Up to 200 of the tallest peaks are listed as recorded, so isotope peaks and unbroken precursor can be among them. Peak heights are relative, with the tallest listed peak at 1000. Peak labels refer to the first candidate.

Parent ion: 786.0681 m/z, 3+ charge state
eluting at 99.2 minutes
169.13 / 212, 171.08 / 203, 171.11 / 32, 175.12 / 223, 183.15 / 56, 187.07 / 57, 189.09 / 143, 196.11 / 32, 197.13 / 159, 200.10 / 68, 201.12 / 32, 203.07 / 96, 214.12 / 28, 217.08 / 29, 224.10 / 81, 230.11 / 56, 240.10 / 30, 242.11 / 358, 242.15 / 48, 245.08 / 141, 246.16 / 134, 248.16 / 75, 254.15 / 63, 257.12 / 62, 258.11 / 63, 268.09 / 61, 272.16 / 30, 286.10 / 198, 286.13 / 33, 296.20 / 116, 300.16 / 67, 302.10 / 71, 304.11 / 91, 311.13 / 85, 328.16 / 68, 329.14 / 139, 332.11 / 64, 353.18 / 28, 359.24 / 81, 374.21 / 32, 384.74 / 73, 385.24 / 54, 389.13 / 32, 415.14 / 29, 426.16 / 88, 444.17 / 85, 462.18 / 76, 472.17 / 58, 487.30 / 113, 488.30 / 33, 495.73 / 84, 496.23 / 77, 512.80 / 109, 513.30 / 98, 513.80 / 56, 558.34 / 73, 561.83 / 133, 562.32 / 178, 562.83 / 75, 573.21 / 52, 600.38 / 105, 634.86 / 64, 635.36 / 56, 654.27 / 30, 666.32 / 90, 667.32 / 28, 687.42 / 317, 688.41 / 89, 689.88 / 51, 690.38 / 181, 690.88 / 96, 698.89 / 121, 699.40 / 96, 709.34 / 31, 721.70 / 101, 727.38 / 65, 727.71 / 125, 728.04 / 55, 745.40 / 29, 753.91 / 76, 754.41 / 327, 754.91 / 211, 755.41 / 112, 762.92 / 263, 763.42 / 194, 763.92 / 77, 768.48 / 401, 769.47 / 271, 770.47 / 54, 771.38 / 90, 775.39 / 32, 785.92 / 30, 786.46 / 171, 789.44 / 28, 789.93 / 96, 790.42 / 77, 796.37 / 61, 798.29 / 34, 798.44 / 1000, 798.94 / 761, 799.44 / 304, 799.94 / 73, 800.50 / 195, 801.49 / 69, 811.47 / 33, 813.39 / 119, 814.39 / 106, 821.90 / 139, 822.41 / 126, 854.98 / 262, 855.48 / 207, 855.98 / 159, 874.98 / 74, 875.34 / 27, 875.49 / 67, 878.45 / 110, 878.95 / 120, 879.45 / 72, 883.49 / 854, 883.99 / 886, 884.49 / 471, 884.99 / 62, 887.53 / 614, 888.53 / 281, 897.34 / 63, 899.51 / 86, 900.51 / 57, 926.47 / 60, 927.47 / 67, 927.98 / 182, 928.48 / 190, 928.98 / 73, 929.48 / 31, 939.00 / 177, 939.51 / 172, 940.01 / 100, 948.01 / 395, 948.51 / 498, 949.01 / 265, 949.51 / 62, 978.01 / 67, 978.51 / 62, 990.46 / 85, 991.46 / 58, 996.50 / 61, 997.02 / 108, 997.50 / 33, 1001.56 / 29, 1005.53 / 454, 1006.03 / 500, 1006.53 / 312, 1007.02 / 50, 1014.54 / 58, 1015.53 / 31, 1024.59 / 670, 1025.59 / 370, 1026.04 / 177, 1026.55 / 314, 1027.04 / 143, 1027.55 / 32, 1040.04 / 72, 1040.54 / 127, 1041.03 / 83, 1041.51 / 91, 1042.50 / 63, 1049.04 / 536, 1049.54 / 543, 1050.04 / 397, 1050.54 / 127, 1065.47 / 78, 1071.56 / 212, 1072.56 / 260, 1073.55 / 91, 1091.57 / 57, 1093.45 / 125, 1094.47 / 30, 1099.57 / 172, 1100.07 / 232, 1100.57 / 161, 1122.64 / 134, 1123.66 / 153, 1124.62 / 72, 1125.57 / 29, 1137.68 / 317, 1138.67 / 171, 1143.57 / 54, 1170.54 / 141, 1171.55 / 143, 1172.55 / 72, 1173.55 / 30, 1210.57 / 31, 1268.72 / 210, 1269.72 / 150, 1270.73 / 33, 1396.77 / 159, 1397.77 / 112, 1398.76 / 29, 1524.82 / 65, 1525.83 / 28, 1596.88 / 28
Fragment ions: [(175.12, "y1"), (246.16, "y2"), (359.24, "y3"), (487.30, "y4"), (600.38, "y5"), (687.42, "y6"), (800.50, "y7"), (887.53, "y8"), (1024.59, "y9"), (512.80, "y9^2"), (1137.68, "y10"), (1268.72, "y11"), (634.86, "y11^2"), (1396.77, "y12"), (698.89, "y12^2"), (1524.82, "y13"), (762.92, "y13^2"), (798.44, "y14^2"), (854.98, "y15^2"), (883.49, "y16^2"), (948.01, "y17^2"), (1005.53, "y18^2"), (1049.04, "y19^2"), (1099.57, "y20^2"), (462.18, "b5"), (689.88, "y12-H2O^2"), (690.38, "y12-NH3^2"), (753.91, "y13-H2O^2"), (754.41, "y13-NH3^2"), (789.44, "y14-H2O^2"), (789.93, "y14-NH3^2"), (874.98, "y16-NH3^2"), (939.00, "y17-H2O^2"), (997.02, "y18-NH3^2"), (1040.04, "y19-H2O^2"), (1040.54, "y19-NH3^2"), (242.11, "b3-H2O"), (329.14, "b4-H2O"), (444.17, "b5-H2O"), (573.21, "b6-H2O"), (171.08, "int. ST-H2O"), (171.11, "int. GL"), (187.07, "int. EG"), (189.09, "int. ST"), (200.10, "int. AQ"), (201.12, "int. SL"), (203.07, "int. SD"), (217.08, "int. DE-CO"), (242.15, "int. LQ"), (245.08, "int. DE"), (257.12, "int. QQ"), (286.10, "int. TSD-H2O"), (300.16, "int. EGL"), (302.10, "int. DEG"), (304.11, "int. TSD"), (328.16, "int. AQQ"), (332.11, "int. SDE"), (389.13, "int. SDEG"), (488.30, "y4 isotope"), (513.30, "y9^2 isotope"), (513.80, "y9^2 2nd isotope"), (635.36, "y11^2 isotope"), (688.41, "y6 isotope"), (690.88, "y12-NH3^2 isotope"), (699.40, "y12^2 isotope"), (754.91, "y13-NH3^2 isotope"), (755.41, "y13-NH3^2 2nd isotope"), (763.42, "y13^2 isotope"), (763.92, "y13^2 2nd isotope"), (798.94, "y14^2 isotope"), (799.44, "y14^2 2nd isotope"), (799.94, "y14^2 3rd isotope"), (855.48, "y15^2 isotope"), (855.98, "y15^2 2nd isotope"), (875.49, "y16-NH3^2 isotope"), (883.99, "y16^2 isotope"), (884.49, "y16^2 2nd isotope"), (884.99, "y16^2 3rd isotope"), (888.53, "y8 isotope"), (939.51, "y17-H2O^2 isotope"), (940.01, "y17-H2O^2 2nd isotope"), (948.51, "y17^2 isotope"), (949.01, "y17^2 2nd isotope"), (949.51, "y17^2 3rd isotope"), (1006.03, "y18^2 isotope"), (1006.53, "y18^2 2nd isotope"), (1007.02, "y18^2 3rd isotope"), (1025.59, "y9 isotope"), (1041.03, "y19-NH3^2 isotope"), (1049.54, "y19^2 isotope"), (1050.04, "y19^2 2nd isotope"), (1050.54, "y19^2 3rd isotope"), (1100.07, "y20^2 isotope"), (1100.57, "y20^2 2nd isotope"), (1138.67, "y10 isotope"), (1269.72, "y11 isotope"), (1270.73, "y11 2nd isotope"), (1397.77, "y12 isotope"), (1525.83, "y13 isotope")]
Candidate sequences: {"ASTSDEGLAQQMLHSLSLQIAR": "very high, 99%"}
Mods: none
Elemental formula: C98H166N30O35S
Intensity explained: 69%
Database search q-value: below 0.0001
Taxon: Paracoccus denitrificans
Measured neutral mass: 2355.182 Da

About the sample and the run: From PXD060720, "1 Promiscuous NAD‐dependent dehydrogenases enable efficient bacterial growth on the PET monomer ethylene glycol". The sample comes from Paracoccus denitrificans SD1. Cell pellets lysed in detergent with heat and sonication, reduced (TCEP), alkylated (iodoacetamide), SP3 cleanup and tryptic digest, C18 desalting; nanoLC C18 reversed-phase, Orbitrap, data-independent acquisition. The sample: material: cells. The digest was prepared with trypsin. Mass spectrometer Orbitrap Exploris 480, fragmentation HCD.